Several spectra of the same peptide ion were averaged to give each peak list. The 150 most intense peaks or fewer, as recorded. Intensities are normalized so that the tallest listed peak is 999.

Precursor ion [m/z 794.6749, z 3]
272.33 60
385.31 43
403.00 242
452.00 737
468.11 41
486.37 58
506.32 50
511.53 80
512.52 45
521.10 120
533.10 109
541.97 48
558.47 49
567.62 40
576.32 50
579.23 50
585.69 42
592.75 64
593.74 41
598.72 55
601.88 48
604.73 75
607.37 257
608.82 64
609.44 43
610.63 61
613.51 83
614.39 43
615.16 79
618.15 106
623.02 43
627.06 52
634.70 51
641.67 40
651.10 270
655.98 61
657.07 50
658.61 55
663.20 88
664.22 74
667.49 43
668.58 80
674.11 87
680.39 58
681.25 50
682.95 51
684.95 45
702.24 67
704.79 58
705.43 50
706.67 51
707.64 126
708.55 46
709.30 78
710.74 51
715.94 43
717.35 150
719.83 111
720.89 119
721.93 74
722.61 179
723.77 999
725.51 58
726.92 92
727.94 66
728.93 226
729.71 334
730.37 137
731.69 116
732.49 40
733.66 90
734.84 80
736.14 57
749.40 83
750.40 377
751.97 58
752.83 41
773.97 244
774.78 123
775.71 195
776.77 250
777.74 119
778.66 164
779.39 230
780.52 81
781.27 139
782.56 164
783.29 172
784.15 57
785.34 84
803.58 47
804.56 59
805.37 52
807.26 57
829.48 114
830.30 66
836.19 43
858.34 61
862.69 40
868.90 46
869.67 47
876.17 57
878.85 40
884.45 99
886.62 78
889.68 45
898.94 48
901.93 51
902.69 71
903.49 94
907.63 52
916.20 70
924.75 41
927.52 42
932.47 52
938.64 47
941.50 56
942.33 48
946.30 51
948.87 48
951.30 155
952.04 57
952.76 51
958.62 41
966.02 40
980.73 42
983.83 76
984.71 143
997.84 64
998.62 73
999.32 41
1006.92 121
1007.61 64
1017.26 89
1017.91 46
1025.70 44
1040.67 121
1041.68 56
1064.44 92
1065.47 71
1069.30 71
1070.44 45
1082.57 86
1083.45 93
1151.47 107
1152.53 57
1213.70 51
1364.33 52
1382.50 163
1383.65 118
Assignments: 272.33 (y2 +PK[Dimethyl]); 609.44 (y5 +GS[Phospho]L); 452.00 (y8++ +PPV); 607.37 (y11++ +GSS[Phospho]); 651.10 (y12++ +S); 1082.57 (b9); 804.56 (y8-H3PO4); 884.45 (y8-H2O); 951.30 (b8-H2O); 1064.44 (b9-H2O); 1151.47 (b10-H2O); 1382.50 (b13-H3PO4); 1006.92 (b19-H3PO4++); 707.64 (y13++ or y7-H3PO4); 1152.53 (b10-H2O isotope); 1383.65 (b13-H3PO4 isotope)
What it could be:
  [Dimethyl]-LSSS[Phospho]PQC[Carbamidomethyl]TLSGSS[Phospho]PPVGS[Phospho]LPK[Dimethyl] - 35%
  [Dimethyl]-LSS[Phospho]SPQC[Carbamidomethyl]TLSGSS[Phospho]PPVGS[Phospho]LPK[Dimethyl] - 10%
  [Dimethyl]-LSSS[Phospho]PQC[Carbamidomethyl]T[Phospho]LSGSSPPVGS[Phospho]LPK[Dimethyl] - 5%
  [Dimethyl]-LSSS[Phospho]PQC[Carbamidomethyl]TLS[Phospho]GSSPPVGS[Phospho]LPK[Dimethyl] - 5%
The peaks do not settle the modification site.

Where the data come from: Sample: Arabidopsis thaliana. These are CID spectra. Fragments were measured at unit resolution, so match them within 0.5 m/z.